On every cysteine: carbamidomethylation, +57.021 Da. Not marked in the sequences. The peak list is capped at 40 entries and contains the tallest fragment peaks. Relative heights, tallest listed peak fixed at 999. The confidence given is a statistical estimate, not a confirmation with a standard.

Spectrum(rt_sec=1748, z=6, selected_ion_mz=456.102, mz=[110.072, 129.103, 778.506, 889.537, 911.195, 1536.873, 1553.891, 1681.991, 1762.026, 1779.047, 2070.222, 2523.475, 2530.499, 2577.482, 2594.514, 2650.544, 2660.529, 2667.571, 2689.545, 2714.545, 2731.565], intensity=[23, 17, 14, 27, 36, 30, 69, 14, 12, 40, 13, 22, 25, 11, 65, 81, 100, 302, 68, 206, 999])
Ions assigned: 110.072 [Imm-H], 889.537 [b8-CH4SO+], 911.195 [precursor+++], 1536.873 [y13-NH3+], 1553.891 [y13+], 1681.991 [y14+], 1762.026 [y15-NH3+], 1779.047 [y15+], 2523.475 [y21+], 2530.499 [y22-CH4SO+], 2577.482 [y22-NH3+], 2594.514 [y22+], 2731.565 [precursor+]
Top candidate: HAKRVTIM[Oxidation]PKDIQLARRIRGERA
Confidence in the match: toss-up
Close rivals: none in contention
Measured neutral mass: 2730.568 Da

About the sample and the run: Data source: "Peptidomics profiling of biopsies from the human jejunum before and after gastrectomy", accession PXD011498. Sample organism: Homo sapiens. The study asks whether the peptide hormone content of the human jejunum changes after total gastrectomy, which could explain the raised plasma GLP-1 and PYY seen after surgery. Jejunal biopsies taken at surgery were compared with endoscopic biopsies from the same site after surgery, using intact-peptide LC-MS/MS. There was no protease digestion in this experiment. MS instrument: Q Exactive.